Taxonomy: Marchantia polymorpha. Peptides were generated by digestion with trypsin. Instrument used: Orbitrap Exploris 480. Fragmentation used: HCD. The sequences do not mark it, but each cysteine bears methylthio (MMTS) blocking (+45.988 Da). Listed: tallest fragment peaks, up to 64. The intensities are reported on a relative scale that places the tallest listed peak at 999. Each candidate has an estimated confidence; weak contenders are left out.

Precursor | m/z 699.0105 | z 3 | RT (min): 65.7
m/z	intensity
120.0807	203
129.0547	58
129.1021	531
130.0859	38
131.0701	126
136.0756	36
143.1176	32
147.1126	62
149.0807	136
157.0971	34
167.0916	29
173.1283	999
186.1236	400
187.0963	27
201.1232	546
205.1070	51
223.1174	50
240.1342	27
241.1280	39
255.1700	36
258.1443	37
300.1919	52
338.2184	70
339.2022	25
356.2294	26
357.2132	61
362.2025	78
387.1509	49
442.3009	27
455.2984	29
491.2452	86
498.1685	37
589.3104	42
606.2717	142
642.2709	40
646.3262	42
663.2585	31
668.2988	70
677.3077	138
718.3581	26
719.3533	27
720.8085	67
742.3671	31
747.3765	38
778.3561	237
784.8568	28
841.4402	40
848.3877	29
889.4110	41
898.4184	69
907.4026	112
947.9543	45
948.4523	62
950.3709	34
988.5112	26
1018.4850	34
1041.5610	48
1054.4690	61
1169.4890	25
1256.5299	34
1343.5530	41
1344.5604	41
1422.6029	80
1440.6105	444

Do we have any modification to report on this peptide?
Nope.

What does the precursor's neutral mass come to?
Taking the proton mass 1.00728 off the m/z and then multiplying by 3 gives 2094.010 Da.

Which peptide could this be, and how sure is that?
SLVGLGKPSSDFETADESQK
Confidence: 99%

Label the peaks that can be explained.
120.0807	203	imm(F)
129.0547	58	unassigned
129.1021	531	y1-H2O
130.0859	38	y1-NH3
131.0701	126	unassigned
136.0756	36	unassigned
143.1176	32	unassigned
147.1126	62	y1
149.0807	136	unassigned
157.0971	34	int. VG
167.0916	29	unassigned
173.1283	999	a2
186.1236	400	int. GK
187.0963	27	unassigned
201.1232	546	b2
205.1070	51	unassigned
223.1174	50	unassigned
240.1342	27	unassigned
241.1280	39	unassigned
255.1700	36	unassigned
258.1443	37	y2-NH3
300.1919	52	b3
338.2184	70	unassigned
339.2022	25	b4-H2O
356.2294	26	int. GLGK
357.2132	61	b4
362.2025	78	y3
387.1509	49	int. PSSD
442.3009	27	unassigned
455.2984	29	unassigned
491.2452	86	y4
498.1685	37	unassigned
589.3104	42	unassigned
606.2717	142	y5
642.2709	40	unassigned
646.3262	42	unassigned
663.2585	31	int. PSSDFE
668.2988	70	unassigned
677.3077	138	y6
718.3581	26	unassigned
719.3533	27	unassigned
720.8085	67	y13(2+)
742.3671	31	unassigned
747.3765	38	unassigned
778.3561	237	y7
784.8568	28	y14(2+)
841.4402	40	unassigned
848.3877	29	unassigned
889.4110	41	y17-H2O(2+)
898.4184	69	y17(2+)
907.4026	112	y8
947.9543	45	y18(2+)
948.4523	62	y18(2+) 13C
950.3709	34	unassigned
988.5112	26	unassigned
1018.4850	34	unassigned
1041.5610	48	b11
1054.4690	61	y9
1169.4890	25	y10
1256.5299	34	y11
1343.5530	41	y12
1344.5604	41	y12 13C
1422.6029	80	y13-H2O
1440.6105	444	y13

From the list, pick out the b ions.
b2, b3, b4 and b11.

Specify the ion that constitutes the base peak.
The annotation at m/z 173.1283 is a2, which stands for the first 2 residues (SL), charge 1+, minus CO.

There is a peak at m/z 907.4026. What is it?
Ion y8 is the peak at m/z 907.4026: the last 8 residues (ETADESQK), charge 1+.

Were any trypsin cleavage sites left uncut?
No, none.